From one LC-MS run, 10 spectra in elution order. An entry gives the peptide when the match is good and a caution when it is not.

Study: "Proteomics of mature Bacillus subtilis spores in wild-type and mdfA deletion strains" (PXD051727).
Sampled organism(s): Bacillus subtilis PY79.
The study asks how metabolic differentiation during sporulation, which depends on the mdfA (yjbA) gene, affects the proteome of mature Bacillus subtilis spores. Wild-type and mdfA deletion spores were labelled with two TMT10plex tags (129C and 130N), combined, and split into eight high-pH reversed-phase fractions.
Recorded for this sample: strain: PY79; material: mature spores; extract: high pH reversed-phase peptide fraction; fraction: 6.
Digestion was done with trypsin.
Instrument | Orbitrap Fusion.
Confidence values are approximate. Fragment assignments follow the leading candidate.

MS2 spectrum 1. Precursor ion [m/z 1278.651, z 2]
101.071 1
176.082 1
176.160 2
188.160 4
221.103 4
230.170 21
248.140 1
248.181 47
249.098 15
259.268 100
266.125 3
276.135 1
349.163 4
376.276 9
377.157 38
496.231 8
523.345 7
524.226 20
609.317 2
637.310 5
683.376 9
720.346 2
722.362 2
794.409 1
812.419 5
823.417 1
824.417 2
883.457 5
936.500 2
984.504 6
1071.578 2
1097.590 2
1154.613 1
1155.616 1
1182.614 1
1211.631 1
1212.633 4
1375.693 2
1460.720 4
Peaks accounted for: 376.276 [y1] | 523.345 [y2] | 683.376 [y3] | 812.419 [y4] | 883.457 [y5] | 984.504 [y6] | 1097.590 [y7] | 1211.631 [y8] | 1071.578 [b7] | 1182.614 [b8] | 794.409 [y4-H2O] | 1154.613 [a8] | 101.071 [immonium Q] | 230.170 [tag ion] | 1155.616 [a8 13C]
Interpretation: (tmt)-QHQFITSQ(-nh3)YNITAEC(cam)FK(tmt)
Conf.: 30%

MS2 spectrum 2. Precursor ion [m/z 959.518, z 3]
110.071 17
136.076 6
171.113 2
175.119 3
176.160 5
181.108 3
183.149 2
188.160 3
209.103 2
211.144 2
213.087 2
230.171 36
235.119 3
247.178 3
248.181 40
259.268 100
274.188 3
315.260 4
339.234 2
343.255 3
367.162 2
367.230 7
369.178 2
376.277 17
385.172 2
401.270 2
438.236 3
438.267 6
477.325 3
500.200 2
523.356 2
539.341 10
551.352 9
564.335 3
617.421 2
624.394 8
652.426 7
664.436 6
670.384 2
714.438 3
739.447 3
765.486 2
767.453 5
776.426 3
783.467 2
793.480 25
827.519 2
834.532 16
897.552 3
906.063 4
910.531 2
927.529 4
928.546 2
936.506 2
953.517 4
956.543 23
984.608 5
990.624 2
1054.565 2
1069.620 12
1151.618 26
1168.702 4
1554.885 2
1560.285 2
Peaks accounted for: 376.277 [y1] | 539.341 [y2] | 652.426 [y3] | 767.453 [y4] | 953.517 [y6] | 1054.565 [y7] | 1151.618 [y8] | 367.230 [b1] | 438.267 [b2] | 551.352 [b3] | 664.436 [b4] | 793.480 [b5] | 956.543 [b6] | 1069.620 [b7] | 1168.702 [b8] | 339.234 [a1] | 523.356 [a3] | 765.486 [a5] | 928.546 [a6] | 385.172 [int. PTAD] | 500.200 [int. PTADD] | 110.071 [immonium H] | 136.076 [immonium Y] | 230.171 [tag ion]
Interpretation: (tmt)-HAILEYLVNSM(ox)AHPTADDIYK(tmt) selected as M+1
Conf.: 85%
Formula: C124[13C]8H205N29[15N]2O38S; Calculated monoisotopic mass: 2874.4992 Da; Taxon: Bacillus subtilis; Stretches of unproven order: N9-H13, A16-D17

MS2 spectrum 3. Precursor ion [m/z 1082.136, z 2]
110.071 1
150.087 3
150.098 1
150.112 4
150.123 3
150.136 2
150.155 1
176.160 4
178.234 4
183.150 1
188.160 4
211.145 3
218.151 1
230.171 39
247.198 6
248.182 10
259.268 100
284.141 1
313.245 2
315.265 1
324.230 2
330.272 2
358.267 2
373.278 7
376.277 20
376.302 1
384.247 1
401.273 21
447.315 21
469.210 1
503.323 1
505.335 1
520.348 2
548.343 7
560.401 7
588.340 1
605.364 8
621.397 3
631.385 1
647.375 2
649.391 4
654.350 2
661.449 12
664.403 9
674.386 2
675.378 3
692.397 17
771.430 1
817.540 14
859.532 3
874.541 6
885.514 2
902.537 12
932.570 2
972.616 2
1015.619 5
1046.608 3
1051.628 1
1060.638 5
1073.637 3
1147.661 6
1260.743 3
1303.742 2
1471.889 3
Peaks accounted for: no assignments
Interpretation: unassigned

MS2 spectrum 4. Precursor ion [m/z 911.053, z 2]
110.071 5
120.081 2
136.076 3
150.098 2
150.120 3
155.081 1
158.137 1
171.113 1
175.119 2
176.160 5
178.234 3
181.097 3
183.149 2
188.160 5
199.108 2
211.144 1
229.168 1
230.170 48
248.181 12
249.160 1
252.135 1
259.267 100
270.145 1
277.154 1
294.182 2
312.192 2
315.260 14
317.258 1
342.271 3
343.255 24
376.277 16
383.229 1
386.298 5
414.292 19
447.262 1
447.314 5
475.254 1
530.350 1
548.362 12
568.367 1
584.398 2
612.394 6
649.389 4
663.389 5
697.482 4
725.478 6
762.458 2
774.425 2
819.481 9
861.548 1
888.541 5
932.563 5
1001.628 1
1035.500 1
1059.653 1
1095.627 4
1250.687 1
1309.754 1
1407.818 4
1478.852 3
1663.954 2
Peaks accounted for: 376.277 [y1] | 447.314 [y2] | 548.362 [y3] | 663.389 [y4] | 762.458 [y5] | 819.481 [y6] | 932.563 [y7] | 1095.627 [y8] | 1309.754 [y10] | 343.255 [b1] | 414.292 [b2] | 612.394 [b4] | 725.478 [b5] | 888.541 [b6] | 1001.628 [b7] | 530.350 [y3-H2O] | 315.260 [a1] | 386.298 [a2] | 584.398 [a4] | 697.482 [a5] | 252.135 [int. APT-H2O] | 270.145 [int. APT] | 294.182 [int. PTI-H2O] | 312.192 [int. PTI] | 383.229 [int. APTI] | 447.262 [int. IYLG] | 475.254 [int. PTIY] | 136.076 [immonium Y] | 230.170 [tag ion]
Interpretation: (tmt)-IAPTIYLGVDTAK(tmt) selected as M+1
Conf.: 99%
Formula: C79[13C]8H144N16[15N]2O23; Calculated monoisotopic mass: 1819.0861 Da; Taxon: Bacillus subtilis; Stretches of unproven order: none

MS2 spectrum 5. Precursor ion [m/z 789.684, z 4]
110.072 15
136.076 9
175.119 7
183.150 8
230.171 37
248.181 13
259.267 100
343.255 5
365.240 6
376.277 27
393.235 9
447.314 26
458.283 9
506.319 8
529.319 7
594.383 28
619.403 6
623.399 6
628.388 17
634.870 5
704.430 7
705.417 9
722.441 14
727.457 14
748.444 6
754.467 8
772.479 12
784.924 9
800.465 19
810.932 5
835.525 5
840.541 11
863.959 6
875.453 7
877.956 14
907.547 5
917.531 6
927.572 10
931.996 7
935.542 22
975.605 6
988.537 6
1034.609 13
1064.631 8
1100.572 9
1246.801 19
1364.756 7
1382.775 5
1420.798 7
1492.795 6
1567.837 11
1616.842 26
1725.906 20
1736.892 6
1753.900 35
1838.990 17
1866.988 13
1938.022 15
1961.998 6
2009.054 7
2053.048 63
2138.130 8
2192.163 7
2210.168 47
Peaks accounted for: 376.277 [y1] | 447.314 [y2] | 594.383 [y3] | 722.441 [y4] | 835.525 [y5] | 343.255 [b1] | 458.283 [b2] | 529.319 [b3] | 628.388 [b4] | 727.457 [b5] | 840.541 [b6] | 927.572 [b7] | 1064.631 [b8] | 1364.756 [b10] | 1616.842 [b12] | 1753.900 [b13] | 1866.988 [b14] | 1938.022 [b15] | 2053.048 [b16] | 704.430 [y4-H2O] | 705.417 [y4-NH3] | 2210.168 [y17-H2O] | 1725.906 [a13] | 1838.990 [a14] | 110.072 [immonium H] | 136.076 [immonium Y] | 230.171 [tag ion]
Interpretation: (tmt)-LDAVVLSHYHHDHIADIGPLQFAK(tmt) selected as M+1
Conf.: 99%
Formula: C140[13C]8H226N36[15N]2O38; Calculated monoisotopic mass: 3153.7129 Da; Taxon: Bacillus subtilis; Stretches of unproven order: Y9-H10, H11-D12, I17-P19

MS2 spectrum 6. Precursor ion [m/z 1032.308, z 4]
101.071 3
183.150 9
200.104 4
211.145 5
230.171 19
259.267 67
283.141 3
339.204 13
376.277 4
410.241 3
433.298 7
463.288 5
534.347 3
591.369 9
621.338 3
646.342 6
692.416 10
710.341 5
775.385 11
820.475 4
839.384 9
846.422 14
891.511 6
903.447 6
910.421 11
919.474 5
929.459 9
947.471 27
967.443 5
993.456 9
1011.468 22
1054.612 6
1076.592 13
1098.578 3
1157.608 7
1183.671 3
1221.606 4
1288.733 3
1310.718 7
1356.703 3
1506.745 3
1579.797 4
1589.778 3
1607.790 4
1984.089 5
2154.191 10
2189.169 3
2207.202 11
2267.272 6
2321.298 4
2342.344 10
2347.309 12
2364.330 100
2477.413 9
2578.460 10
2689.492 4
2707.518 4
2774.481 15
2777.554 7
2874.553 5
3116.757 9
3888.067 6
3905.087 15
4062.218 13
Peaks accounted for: 376.277 [y1] | 433.298 [y2] | 534.347 [y3] | 591.369 [y4] | 692.416 [y5] | 820.475 [y6] | 891.511 [y7] | 1076.592 [y9] | 1984.089 [y15] | 2154.191 [y17] | 2267.272 [y18] | 2364.330 [y19] | 2477.413 [y20] | 2578.460 [y21] | 2777.554 [y23] | 710.341 [b4] | 839.384 [b5] | 910.421 [b6] | 1011.468 [b7] | 1221.606 [b9] | 2347.309 [y19-NH3] | 2689.492 [y22-NH3] | 646.342 [b4-CH4SO] | 775.385 [b5-CH4SO] | 846.422 [b6-CH4SO] | 947.471 [b7-CH4SO] | 993.456 [b7-H2O] | 1157.608 [b9-CH4SO] | 1356.703 [b11-CH4SO] | 2774.481 [b22-CH4SO] | 183.150 [int. PI-CO] | 200.104 [int. QA] | 211.145 [int. PI] | 339.204 [int. PIQ] | 410.241 [int. PIQA] | 101.071 [immonium Q] | 230.171 [tag ion]
Interpretation: (tmt)-M(ox)GFEEATPIQAQTIPLGLSNK(tmt)DVIGQAQTGTGK(tmt) with a sodium ion in place of a proton (+21.982 Da) (unlocalised)
Conf.: 90%
Taxon: Bacillus subtilis

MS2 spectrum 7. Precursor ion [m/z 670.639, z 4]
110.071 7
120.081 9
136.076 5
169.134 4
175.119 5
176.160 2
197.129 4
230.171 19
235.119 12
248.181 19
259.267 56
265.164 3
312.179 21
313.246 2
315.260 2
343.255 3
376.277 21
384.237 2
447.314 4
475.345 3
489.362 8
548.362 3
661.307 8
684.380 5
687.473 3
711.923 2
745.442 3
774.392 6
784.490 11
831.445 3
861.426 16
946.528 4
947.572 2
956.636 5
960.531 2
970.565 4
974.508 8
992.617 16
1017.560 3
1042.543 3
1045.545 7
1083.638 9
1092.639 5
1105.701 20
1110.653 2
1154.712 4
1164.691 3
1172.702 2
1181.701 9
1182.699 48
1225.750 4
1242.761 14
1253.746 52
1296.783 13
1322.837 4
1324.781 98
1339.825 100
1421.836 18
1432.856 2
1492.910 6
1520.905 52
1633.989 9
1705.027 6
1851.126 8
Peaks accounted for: 175.119 [y1] | 312.179 [y2] | 661.307 [y5] | 774.392 [y6] | 861.426 [y7] | 974.508 [y8] | 1045.545 [y9] | 784.490 [b5] | 1083.638 [b8] | 1182.699 [b9] | 1253.746 [b10] | 1324.781 [b11] | 1421.836 [b12] | 1520.905 [b13] | 1633.989 [b14] | 1705.027 [b15] | 384.237 [b5-NH3++] | 1164.691 [b9-H2O] | 1154.712 [a9] | 1225.750 [a10] | 1296.783 [a11] | 1492.910 [a13] | 169.134 [int. PV-CO] | 197.129 [int. PV] | 110.071 [immonium H] | 120.081 [immonium F] | 230.171 [tag ion]
Interpretation: (tmt)-AIVRDGEIVAAPVLALSLSFDHR selected as M+1
Conf.: 99%
Formula: C118[13C]4H201N32[15N]O34; Calculated monoisotopic mass: 2677.5118 Da; Taxon: Bacillus subtilis; Stretches of unproven order: A1-D5, G6-I8, S19-D21

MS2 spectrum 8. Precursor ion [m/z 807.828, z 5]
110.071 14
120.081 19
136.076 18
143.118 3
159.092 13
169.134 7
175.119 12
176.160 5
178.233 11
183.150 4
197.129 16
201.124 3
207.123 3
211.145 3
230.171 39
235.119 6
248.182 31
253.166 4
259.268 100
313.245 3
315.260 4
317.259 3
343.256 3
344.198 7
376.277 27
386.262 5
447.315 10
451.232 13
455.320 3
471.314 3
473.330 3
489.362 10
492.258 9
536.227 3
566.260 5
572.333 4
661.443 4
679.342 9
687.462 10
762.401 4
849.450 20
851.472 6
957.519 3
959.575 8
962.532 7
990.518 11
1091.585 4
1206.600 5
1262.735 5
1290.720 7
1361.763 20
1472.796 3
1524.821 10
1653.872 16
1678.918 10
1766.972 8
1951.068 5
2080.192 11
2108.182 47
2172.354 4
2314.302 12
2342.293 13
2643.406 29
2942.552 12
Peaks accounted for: 175.119 [y1] | 451.232 [y3] | 566.260 [y4] | 679.342 [y5] | 849.450 [y7] | 962.532 [y8] | 1091.585 [y9] | 1206.600 [y10] | 959.575 [b4] | 572.333 [b6++] | 1290.720 [b7] | 1361.763 [b8] | 1524.821 [b9] | 1653.872 [b10] | 2108.182 [b12] | 2342.293 [b14] | 2643.406 [b16] | 2942.552 [b19] | 1262.735 [a7] | 2080.192 [a12] | 2314.302 [a14] | 207.123 [int. PH-CO] | 235.119 [int. PH] | 455.320 [int. K(tmt)P] | 536.227 [int. PHWD] | 110.071 [immonium H] | 120.081 [immonium F] | 136.076 [immonium Y] | 159.092 [immonium W] | 230.171 [tag ion]
Interpretation: (tmt)-WGEK(tmt)PSFAYEPK(tmt)PHWDIADELGILDFER selected as M+2
Conf.: 99%
Formula: C181[13C]12H281N40[15N]3O51; Calculated monoisotopic mass: 4032.1030 Da; Taxon: Bacillus subtilis; Stretches of unproven order: W1-K4, P5-S6, P11-K12, P13-H14, W15-D16, I17-A18, G22-I23, F26-E27

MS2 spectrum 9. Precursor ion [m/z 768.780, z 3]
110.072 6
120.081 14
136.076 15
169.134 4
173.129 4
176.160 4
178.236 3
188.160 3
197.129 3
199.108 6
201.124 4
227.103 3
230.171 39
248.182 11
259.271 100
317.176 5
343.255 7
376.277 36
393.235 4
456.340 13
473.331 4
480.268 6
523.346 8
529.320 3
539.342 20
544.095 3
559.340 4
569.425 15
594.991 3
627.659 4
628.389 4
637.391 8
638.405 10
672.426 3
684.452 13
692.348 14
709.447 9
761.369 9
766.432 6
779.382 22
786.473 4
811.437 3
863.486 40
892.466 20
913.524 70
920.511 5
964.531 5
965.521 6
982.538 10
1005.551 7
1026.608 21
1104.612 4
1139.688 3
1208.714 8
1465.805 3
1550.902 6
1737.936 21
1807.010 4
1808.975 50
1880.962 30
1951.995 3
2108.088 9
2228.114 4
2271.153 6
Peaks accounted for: 376.277 [y1] | 523.346 [y2] | 637.391 [y3] | 766.432 [y4] | 863.486 [y5] | 964.531 [y6] | 343.255 [b1] | 456.340 [b2] | 569.425 [b3] | 684.452 [b4] | 913.524 [b6] | 1026.608 [b7] | 1139.688 [b8] | 1208.714 [b9-H2O] | 120.081 [immonium F] | 230.171 [tag ion]
Interpretation: (tmt)-LLIDNDLLSLTPENFK(tmt) selected as M+1
Conf.: 99%
Formula: C100[13C]8H177N21[15N]2O31; Calculated monoisotopic mass: 2302.3190 Da; Taxon: Bacillus subtilis; Stretches of unproven order: N5-D6, S9-L10

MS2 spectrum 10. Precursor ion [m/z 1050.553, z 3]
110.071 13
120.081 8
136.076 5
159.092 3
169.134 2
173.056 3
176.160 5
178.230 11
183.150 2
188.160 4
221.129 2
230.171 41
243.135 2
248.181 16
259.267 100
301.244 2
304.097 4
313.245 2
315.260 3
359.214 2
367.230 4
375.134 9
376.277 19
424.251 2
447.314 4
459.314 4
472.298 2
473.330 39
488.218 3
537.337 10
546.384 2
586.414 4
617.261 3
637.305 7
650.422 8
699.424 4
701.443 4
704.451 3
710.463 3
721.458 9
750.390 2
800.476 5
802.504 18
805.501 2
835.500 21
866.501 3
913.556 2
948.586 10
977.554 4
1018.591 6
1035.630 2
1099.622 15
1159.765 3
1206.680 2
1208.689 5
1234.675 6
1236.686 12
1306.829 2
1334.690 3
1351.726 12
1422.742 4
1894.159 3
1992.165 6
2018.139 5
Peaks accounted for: 376.277 [y1] | 473.330 [y2] | 586.414 [y3] | 701.443 [y4] | 977.554 [y6] | 367.230 [b1] | 424.251 [b2] | 537.337 [b3] | 650.422 [b4] | 721.458 [b5] | 835.500 [b6] | 948.586 [b7] | 1236.686 [b11] | 1351.726 [b12] | 1018.591 [b8-NH3] | 1334.690 [b12-NH3] | 110.071 [immonium H] | 120.081 [immonium F] | 159.092 [immonium W] | 230.171 [tag ion]
Interpretation: (tmt)-HGLLANLSGGSDALTFDSWFEDIPK(tmt) selected as M+1
Conf.: 99%
Formula: C138[13C]8H220N32[15N]2O43; Calculated monoisotopic mass: 3147.6283 Da; Taxon: Bacillus subtilis; Stretches of unproven order: S8-S11, A13-W19, F20-E21